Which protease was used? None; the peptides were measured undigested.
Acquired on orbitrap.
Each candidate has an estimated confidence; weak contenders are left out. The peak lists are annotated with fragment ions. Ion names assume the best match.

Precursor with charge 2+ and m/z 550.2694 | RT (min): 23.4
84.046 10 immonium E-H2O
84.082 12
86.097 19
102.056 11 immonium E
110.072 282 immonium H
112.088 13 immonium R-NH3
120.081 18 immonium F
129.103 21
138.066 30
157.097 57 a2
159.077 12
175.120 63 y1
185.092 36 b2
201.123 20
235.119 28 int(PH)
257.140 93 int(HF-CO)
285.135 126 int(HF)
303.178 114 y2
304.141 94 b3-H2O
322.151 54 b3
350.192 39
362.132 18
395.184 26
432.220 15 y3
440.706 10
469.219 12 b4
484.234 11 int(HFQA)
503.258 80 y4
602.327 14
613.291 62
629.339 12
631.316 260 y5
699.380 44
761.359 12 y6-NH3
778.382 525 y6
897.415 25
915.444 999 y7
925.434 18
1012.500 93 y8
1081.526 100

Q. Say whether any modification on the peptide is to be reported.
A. No reportable modification.

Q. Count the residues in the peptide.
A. Number of residues: 9.

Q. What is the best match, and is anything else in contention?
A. SPHFQAEQR
Match confidence: 0.99

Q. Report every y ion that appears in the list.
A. y1, y2, y3, y4, y5, y6, y7 and y8.

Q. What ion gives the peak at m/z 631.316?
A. m/z 631.316: y5, the last 5 residues (QAEQR), charge 1+.

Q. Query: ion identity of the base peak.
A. Peak at m/z 915.444, assigned y7: the last 7 residues (HFQAEQR), charge 1+.

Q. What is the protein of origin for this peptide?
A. SUN domain-containing protein 2 (SUN2, Q9UH99), residues 267 to 275.